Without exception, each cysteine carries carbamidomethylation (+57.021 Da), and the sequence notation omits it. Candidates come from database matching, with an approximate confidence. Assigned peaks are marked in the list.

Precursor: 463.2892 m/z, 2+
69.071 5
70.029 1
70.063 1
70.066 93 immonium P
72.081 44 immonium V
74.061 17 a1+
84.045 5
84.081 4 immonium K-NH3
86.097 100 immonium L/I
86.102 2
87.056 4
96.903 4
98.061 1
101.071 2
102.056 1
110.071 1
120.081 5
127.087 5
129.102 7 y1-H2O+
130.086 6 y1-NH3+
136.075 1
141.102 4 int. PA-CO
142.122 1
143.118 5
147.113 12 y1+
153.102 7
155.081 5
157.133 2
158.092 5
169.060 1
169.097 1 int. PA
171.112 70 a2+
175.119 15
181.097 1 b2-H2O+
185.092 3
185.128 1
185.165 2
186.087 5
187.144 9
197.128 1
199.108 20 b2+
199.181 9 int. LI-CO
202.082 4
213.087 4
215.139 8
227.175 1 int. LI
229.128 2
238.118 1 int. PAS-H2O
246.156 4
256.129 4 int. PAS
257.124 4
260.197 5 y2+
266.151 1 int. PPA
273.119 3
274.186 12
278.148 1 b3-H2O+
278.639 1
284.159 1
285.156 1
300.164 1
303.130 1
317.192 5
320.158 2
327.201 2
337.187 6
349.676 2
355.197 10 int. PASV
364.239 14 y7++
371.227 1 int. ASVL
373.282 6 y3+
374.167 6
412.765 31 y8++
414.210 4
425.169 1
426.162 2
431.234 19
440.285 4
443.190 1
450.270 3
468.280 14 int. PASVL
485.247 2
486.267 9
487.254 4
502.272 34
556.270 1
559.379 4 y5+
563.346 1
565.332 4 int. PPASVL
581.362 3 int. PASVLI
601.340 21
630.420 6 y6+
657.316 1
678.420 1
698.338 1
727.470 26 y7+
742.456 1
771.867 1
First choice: TPPASVLIK
Match confidence: 0.99
Formula: C43H76N10O12
Mass error: -0.6 ppm
Bonds covered: 7 of 8
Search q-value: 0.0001
Observed mass: 924.564 Da
Stretches of unproven order: S5-V6
Probably co-isolated: ITSNASTIVANAAR, charge 3, m/z 463.59; its peaks: 175.12 is y1+, 215.14 is b2+, 246.16 is y2+, 317.19 is y3+, 431.23 is y4+, 487.25 is b5+, 502.27 is y5+, 601.34 is y6+

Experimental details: Sample details: organism: cyanobacterial consortium (Candidatus Phormidium alkaliphilum with heterotrophic bacteria); material: cell pellet; treatment: 13C-bicarbonate (2% 13C); setting: stirred photobioreactor, 16:8 h light:dark. Proteins were proteolysed with trypsin. Instrument used: Q Exactive. Fragmentation used: HCD.